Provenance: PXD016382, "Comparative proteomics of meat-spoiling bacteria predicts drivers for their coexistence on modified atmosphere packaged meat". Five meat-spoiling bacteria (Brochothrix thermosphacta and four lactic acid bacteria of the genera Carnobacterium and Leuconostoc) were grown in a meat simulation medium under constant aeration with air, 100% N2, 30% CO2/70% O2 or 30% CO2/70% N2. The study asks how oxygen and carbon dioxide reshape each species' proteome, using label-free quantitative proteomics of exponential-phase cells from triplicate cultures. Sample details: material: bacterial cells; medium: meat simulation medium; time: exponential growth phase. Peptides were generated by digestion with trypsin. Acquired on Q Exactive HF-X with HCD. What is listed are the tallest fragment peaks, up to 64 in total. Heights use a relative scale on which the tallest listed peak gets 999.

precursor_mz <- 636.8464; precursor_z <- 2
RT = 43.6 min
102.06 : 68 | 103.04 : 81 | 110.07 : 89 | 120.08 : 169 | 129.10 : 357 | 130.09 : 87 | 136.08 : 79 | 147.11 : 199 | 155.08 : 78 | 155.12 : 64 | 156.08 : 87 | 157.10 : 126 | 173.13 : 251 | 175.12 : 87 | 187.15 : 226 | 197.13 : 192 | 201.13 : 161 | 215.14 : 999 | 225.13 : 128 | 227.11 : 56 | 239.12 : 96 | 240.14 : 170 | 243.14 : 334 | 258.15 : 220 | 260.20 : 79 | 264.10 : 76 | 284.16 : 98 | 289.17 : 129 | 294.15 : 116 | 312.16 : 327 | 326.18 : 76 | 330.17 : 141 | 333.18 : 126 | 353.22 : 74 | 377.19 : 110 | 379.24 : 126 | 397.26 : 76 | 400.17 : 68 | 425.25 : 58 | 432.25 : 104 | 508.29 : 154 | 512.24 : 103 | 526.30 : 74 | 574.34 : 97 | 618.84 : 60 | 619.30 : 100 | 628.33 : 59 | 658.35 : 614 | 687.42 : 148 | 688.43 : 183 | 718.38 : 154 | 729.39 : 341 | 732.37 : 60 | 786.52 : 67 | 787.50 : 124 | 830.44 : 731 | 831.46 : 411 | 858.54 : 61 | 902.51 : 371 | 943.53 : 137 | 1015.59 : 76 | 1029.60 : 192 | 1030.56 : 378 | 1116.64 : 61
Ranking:
1. ELSITAPEVADK (99%)
Elemental formula: C55H93N13O21; Calculated mass: 1271.6609 Da; Backbone bonds with an ion: 8 of 11; Taxon: Carnobacterium divergens
Labelled peaks:
147.11: y1 +K
333.18: y3 +AD
432.25: y4 +V
658.35: y6 +PE
729.39: y7 +A
830.44: y8 +T
943.53: y9 +I
1030.56: y10 +S
243.14: b2 +EL
330.17: b3 +S
129.10: y1-H2O
130.09: y1-NH3
225.13: b2-H2O
312.16: b3-H2O
526.30: b5-H2O
102.06: a1
215.14: a2
628.33: precursor-NH3++
173.13: LS-CO internal
201.13: LS internal
227.11: PE internal
512.24: PEVAD internal